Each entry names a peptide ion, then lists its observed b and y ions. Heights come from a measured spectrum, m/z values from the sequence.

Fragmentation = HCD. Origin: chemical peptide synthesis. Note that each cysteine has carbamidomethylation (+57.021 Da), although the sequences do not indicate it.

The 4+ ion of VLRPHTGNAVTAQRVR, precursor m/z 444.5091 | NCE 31
175.119;33% [y1]
213.160;5% [b2]
274.187;4% [y2]
302.190;26% [b5++]
315.196;6% [y5++]
352.714;14% [b6++]
365.720;13% [y6++]
369.261;12% [b3]
391.555;4% [y11+++]
415.254;20% [y7++]
437.241;4% [y12+++]
438.246;11% [b8++]
450.772;28% [y8++]
466.314;3% [b4]
469.592;7% [y13+++]
473.764;10% [b9++]
507.794;47% [y9++]
521.626;33% [y14+++]
523.299;5% [b10++]
536.305;85% [y10++]
559.320;100% [y15+++]
586.828;48% [y11++]
603.373;33% [b5]
629.384;4% [y5]
703.884;14% [y13++]
730.432;5% [y6]
761.442;3% [b7]

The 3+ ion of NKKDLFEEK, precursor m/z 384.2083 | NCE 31
147.113;80% [y1]
243.145;23% [b2]
243.637;38% [b4++]
276.155;85% [y2]
276.637;32% [y4++]
300.179;7% [b5++]
333.179;7% [y5++]
373.713;7% [b6++]
405.198;67% [y3]
438.235;12% [b7++]
454.740;25% [y7++]
486.267;23% [b4]
518.787;41% [y8++]
552.266;100% [y4]
599.351;13% [b5]
665.350;25% [y5]
780.377;26% [y6]
908.472;12% [y7]

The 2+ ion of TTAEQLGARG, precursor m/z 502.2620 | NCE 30
203.103;40% [b2]
274.140;5% [b3]
301.174;3% [y6++]
360.199;34% [y4]
365.696;2% [y7++]
401.214;3% [y8++]
403.182;6% [b4]
451.738;4% [y9++]
473.283;36% [y5]
531.241;3% [b5]
601.342;49% [y6]
644.325;1% [b6]
730.384;46% [y7]
801.421;100% [y8]
902.469;6% [y9]

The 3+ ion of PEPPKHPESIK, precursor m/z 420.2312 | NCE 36
147.113;56% [y1]
227.103;77% [b2]
260.197;12% [y2]
287.166;15% [y5++]
324.155;2% [b3]
343.685;3% [b6++]
347.229;26% [y3]
355.695;11% [y6++]
419.743;3% [y7++]
468.269;22% [y8++]
476.271;14% [y4]
516.795;21% [y9++]
573.324;100% [y5]
686.362;6% [b6]
710.383;31% [y6]
838.478;9% [y7]
935.531;30% [y8]

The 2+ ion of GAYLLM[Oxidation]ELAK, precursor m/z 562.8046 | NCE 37
129.066;21% [b2]
147.113;29% [y1]
218.150;45% [y2]
292.129;97% [b3]
331.234;36% [y3]
360.702;5% [y6++]
405.213;8% [b4]
417.244;3% [y7++]
460.277;33% [y4]
518.297;1% [b5]
607.312;52% [y5]
720.396;100% [y6]
833.480;38% [y7]
996.543;5% [y8]

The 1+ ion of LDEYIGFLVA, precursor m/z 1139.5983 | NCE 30
189.123;9% [y2]
229.118;46% [b2]
302.207;4% [y3]
358.161;100% [b3]
521.224;77% [b4]
634.308;16% [b5]
691.330;24% [b6]
838.398;48% [b7]
951.482;9% [b8]

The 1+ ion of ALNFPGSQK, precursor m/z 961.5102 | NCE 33
185.128;6% [b2]
275.171;3% [y2]
299.171;25% [b3]
362.203;8% [y3]
419.225;4% [y4]
446.240;6% [b4]
516.278;100% [y5]
543.293;1% [b5]
663.346;17% [y6]
687.346;2% [b7]
777.389;7% [y7]
815.405;2% [b8]
890.473;1% [y8]

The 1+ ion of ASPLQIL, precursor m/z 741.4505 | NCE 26
132.102;4% [y1]
256.129;10% [b3]
369.213;16% [b4]
373.245;16% [y3]
497.272;49% [b5]
583.381;100% [y5]
610.356;65% [b6]

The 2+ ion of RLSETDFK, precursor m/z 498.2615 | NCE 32
147.113;19% [y1]
294.181;43% [y2]
486.267;5% [b4]
510.256;2% [y4]
587.315;4% [b5]
702.342;100% [b6]
849.410;10% [b7]

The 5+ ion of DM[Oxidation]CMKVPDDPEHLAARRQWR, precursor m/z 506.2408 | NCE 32
175.119;3% [y1]
263.070;7% [b2]
341.621;2% [b5++]
398.564;11% [y9+++]
423.100;13% [b3]
441.578;2% [y10+++]
472.270;4% [y7++]
473.929;100% [y11+++]
489.257;1% [y3]
512.271;24% [y12+++]
528.812;5% [y8++]
550.613;18% [y13+++]
554.141;5% [b4]
582.964;81% [y14+++]
597.342;8% [y9++]
615.987;4% [y15+++]
658.685;1% [y16+++]
661.863;2% [y10++]
682.236;2% [b5]
710.389;15% [y11++]
767.903;5% [y12++]
781.304;2% [b6]
825.416;4% [y13++]
873.943;3% [y14++]

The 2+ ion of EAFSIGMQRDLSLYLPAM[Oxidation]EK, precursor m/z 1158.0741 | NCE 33
147.113;9% [y1]
201.087;4% [b2]
276.155;11% [y2]
348.155;2% [b3]
423.191;22% [y3]
435.187;4% [b4]
494.228;5% [y4]
591.281;100% [y5]
624.806;1% [b11++]
668.322;4% [b12++]
704.365;18% [y6]
724.864;5% [b13++]
806.395;4% [b14++]
867.428;7% [y7]
884.442;4% [y15++]
1020.493;4% [b9]
1058.034;1% [y18++]
1067.544;2% [y9]
1135.520;10% [b10]
1248.604;2% [b11]
1335.636;8% [b12]
1448.720;13% [b13]
1611.784;19% [b14]
1724.868;34% [b15]

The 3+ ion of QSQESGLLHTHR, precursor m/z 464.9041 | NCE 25
175.119;11% [y1]
216.098;9% [b2]
275.646;16% [y4++]
312.178;4% [y2]
332.188;9% [y5++]
388.730;4% [y6++]
413.226;20% [y3]
417.241;38% [y7++]
460.757;100% [y8++]
525.278;62% [y9++]
550.284;24% [y4]
589.307;18% [y10++]
632.823;24% [y11++]
663.369;7% [y5]

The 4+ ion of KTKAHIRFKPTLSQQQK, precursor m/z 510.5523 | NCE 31
147.113;71% [y1]
230.150;24% [b2]
266.148;3% [y4++]
275.171;12% [y2]
403.230;12% [y3]
436.935;6% [b11+++]
465.256;12% [y8++]
474.630;6% [b12+++]
491.801;21% [b8++]
491.956;6% [y12+++]
503.640;9% [b13+++]
537.642;6% [y13+++]
546.326;12% [b14+++]
555.848;21% [b9++]
561.321;12% [y14+++]
566.341;6% [b5]
589.013;6% [b15+++]
604.020;24% [y15+++]
618.321;100% [y5]
631.699;21% [b16+++]
637.702;62% [y16+++]
654.899;6% [b11++]
680.888;6% [y11++]
711.441;6% [b12++]
731.405;26% [y6]
737.430;9% [y12++]
754.957;15% [b13++]
805.960;12% [y13++]
818.986;12% [b14++]
832.452;15% [y7]
841.478;24% [y14++]
883.015;6% [b15++]
929.505;12% [y8]
982.594;6% [b8]

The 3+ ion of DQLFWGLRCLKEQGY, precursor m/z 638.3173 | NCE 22
182.081;10% [y1]
239.103;3% [y2]
244.093;66% [b2]
357.177;25% [b3]
504.245;7% [b4]
508.769;2% [b8++]
527.261;3% [y8++]
583.803;2% [y9++]
612.314;22% [y10++]
624.299;2% [y5]
690.325;3% [b5]
705.353;44% [y11++]
778.888;82% [y12++]
835.430;100% [y13++]
837.925;3% [b13++]
866.435;3% [b14++]
897.413;1% [y7]